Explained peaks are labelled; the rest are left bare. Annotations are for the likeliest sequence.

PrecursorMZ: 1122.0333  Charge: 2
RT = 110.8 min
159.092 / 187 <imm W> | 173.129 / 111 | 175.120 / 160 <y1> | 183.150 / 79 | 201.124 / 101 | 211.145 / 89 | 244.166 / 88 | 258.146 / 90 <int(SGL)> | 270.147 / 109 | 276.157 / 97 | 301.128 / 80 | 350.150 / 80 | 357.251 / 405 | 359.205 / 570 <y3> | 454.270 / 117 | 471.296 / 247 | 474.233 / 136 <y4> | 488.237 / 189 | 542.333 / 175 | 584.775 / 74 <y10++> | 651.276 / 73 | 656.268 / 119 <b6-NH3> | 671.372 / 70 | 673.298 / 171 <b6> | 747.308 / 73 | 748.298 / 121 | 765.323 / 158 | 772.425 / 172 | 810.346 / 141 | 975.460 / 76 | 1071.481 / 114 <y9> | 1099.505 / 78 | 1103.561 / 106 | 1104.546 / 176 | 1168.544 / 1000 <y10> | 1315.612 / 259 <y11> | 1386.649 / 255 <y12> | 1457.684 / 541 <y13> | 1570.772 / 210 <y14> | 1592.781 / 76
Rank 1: DSGLNWIAAFPPHFTDDPSR
Posterior probability: 0.90
Other candidates: none close
Mods: none
Theoretical neutral mass: 2242.0443 Da
Error: +3.4 ppm
Intensity explained: 54%
Bond coverage: 9 of 19
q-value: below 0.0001
Observed mass: 2242.052 Da
Stretches of unproven order: D1-W6, P12-D16, P18-S19

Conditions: The sample was obtained from Bombyx mori. Conditions of this sample: material: whole animal; time: pupa, day 3 post-pupation; stage: pupa. The proteins were cleaved with trypsin. The spectra come from Orbitrap Exploris 480, and fragmentation was by HCD.